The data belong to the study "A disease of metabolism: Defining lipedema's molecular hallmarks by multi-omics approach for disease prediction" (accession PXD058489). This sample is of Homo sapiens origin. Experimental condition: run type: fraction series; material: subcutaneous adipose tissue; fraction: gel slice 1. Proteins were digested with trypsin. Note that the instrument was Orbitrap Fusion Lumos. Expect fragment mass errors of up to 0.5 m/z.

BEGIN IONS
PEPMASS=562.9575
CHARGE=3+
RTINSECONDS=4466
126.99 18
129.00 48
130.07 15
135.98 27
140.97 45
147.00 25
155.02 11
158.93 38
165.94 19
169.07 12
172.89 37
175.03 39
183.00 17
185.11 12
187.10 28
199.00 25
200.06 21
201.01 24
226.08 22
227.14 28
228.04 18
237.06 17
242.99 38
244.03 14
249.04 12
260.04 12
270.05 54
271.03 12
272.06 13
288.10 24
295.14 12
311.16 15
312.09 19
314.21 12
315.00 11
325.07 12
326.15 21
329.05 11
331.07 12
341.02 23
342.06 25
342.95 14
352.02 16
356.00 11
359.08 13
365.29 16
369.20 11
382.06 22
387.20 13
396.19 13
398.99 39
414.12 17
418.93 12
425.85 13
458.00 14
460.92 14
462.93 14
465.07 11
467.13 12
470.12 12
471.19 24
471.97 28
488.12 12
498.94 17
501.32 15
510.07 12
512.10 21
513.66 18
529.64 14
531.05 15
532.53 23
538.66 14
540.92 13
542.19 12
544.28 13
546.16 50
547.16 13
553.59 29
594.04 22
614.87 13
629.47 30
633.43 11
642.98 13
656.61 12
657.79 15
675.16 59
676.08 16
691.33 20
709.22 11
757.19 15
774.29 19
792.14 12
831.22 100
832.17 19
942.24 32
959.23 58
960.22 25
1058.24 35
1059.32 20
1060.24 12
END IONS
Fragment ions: 175.03 [y1], 312.09 [y2], 398.99 [y3], 546.16 [y4], 675.16 [y5], 774.29 [y6], 831.22 [y7], 959.23 [y8], 1058.24 [y9], 529.64 [y9++], 288.10 [b3], 458.00 [b5], 270.05 [b3-H2O], 158.93 [a2], 260.04 [a3], 757.19 [y6-NH3 or b14++], 547.16 [y4 13C], 676.08 [y5 13C], 832.17 [y7 13C], 960.22 [y8 13C], 1059.32 [y9 13C]
Candidate peptides:
* ADTVAK[Carbamyl]VQGVEFSHR, 90%
Formula: C72H115N23O24; Precursor mass error: +1.3 ppm; Matched intensity: 33%; Bonds covered: 11 of 14; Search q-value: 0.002; Protein match: Apolipoprotein B-100 (APOB, P04114); Observed mass: 1685.851 Da